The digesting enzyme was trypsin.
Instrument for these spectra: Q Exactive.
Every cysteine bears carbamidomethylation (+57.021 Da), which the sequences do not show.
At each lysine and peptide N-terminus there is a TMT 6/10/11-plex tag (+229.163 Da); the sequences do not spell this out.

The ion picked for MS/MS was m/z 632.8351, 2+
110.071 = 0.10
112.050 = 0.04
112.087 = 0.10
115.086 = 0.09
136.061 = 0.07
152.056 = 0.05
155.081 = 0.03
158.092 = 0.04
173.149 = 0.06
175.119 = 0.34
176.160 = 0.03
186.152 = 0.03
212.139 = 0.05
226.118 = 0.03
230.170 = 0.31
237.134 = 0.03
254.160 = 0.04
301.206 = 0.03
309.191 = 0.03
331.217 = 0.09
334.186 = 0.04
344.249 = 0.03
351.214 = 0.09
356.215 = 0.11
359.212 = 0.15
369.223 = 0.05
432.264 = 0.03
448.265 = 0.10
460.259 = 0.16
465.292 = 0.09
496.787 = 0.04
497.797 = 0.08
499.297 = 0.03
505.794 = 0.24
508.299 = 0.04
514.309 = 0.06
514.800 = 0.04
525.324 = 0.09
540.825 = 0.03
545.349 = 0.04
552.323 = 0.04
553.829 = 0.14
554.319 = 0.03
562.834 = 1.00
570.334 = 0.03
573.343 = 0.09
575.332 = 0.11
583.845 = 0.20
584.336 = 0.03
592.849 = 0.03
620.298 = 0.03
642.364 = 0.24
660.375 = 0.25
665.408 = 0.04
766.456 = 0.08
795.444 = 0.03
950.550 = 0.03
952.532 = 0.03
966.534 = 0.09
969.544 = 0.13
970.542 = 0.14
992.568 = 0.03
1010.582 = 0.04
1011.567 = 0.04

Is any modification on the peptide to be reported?
Yes (phosphorylation on S4).

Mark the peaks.
112.09 imm R-NH3
158.09 y1-NH3
175.12 y1
230.17 whole tag
331.22 y2
351.21 internal-PPR
359.21 b1
432.26 a2
460.26 b2
496.79 b7-H3PO4++
508.30 y4-NH3
525.32 y4
545.35 a3
573.34 b3
583.85 precursor-H3PO4++
642.36 b4-H3PO4
992.57 b7-H3PO4

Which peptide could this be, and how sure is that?
ETLS[Phospho]PPRR [99%]

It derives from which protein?
TCF3 fusion partner (TFPT, P0C1Z6), residues 164 to 171.

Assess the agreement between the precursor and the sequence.
We calculate m/z 632.8342, so the error is +1.3 ppm.

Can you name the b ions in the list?
b1, b2 and b3.

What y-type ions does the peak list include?
y1, y2 and y4.